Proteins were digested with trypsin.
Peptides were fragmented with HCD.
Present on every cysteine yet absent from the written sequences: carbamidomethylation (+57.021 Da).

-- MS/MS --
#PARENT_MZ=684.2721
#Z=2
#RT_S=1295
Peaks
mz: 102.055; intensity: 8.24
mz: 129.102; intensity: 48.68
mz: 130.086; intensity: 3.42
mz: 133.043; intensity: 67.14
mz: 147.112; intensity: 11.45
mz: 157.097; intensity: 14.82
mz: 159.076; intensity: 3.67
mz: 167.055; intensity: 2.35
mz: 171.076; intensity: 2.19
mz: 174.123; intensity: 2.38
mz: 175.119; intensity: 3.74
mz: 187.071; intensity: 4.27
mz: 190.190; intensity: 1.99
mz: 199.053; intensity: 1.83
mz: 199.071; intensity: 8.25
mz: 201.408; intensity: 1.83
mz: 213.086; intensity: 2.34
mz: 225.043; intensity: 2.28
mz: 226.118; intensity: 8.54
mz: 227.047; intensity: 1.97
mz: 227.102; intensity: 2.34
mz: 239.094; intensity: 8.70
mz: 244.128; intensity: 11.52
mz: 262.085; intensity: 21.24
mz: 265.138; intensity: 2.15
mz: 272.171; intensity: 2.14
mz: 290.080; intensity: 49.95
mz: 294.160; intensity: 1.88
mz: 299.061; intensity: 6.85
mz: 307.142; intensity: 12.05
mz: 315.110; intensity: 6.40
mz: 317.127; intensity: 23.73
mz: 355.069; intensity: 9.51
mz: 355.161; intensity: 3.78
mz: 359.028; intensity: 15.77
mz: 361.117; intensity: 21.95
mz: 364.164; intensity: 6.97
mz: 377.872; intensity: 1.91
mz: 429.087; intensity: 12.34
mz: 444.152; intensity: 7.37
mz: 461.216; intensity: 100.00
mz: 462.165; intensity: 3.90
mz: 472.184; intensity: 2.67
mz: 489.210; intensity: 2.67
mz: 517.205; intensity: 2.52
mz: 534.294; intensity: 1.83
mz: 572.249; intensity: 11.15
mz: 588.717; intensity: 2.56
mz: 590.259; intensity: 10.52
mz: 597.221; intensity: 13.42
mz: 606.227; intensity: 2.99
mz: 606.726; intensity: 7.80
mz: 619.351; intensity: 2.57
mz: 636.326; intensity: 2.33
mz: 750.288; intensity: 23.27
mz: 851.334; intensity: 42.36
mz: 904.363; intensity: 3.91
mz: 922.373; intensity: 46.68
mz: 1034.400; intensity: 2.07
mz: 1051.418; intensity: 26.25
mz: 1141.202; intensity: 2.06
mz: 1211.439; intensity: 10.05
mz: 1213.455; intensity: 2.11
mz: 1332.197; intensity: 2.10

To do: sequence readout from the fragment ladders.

For precursor m/z 684.2721 and charge 2+: neutral mass 1366.530 Da.

y fragments, read from the C-terminus, starting with one water and one proton (19.018):
y1 147.112: +128.094 = K
y2 307.142: +160.030 = C(+57.02)
y3 364.164: +57.022 = G
y4 461.216: +97.052 = P
y5 590.259: +129.043 = E
y6 750.288: +160.029 = C(+57.02)
y7 851.334: +101.046 = T
y8 922.373: +71.039 = A
y9 1051.418: +129.045 = E
y10 1211.439: +160.021 = C(+57.02)
Last y -> MH+ (whole peptide): 156.10 = maybe R, or G + V; order not shown

Starting from a proton (1.007), the b series reads from the N-terminus:
b ion 157.097: +156.090 = maybe R, or G + V; order not shown
b ion 317.127: +160.030 = C(+57.02)
b ion 517.205: +200.078 = maybe A + E; order not shown

Reading, N- to C-terminus: [156.090 Da]CEATCEPGCK (unresolved stretches are given as masses).

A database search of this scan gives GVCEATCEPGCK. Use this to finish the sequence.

156.090: GV, 156.090 by calculation
Whole peptide: calculated 1366.532 Da, measured 1366.530.

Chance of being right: 99%
Marked peaks:
102.055: E immonium
129.102: a2
130.086: y1-17
133.043: C(cam) immonium
147.112: y1
157.097: b2
227.102: int(EP)
262.085: int(TC)
290.080: int(CE)
307.142: y2
315.110: int(PGC)
317.127: b3
361.117: int(CEA)
364.164: y3
444.152: int(CEPG)
461.216: y4
462.165: int(CEAT)
489.210: a5
517.205: b5
572.249: y5-18
590.259: y5
597.221: y10-18^2
606.227: y10^2
750.288: y6
851.334: y7
904.363: y8-18
922.373: y8
1051.418: y9
1211.439: y10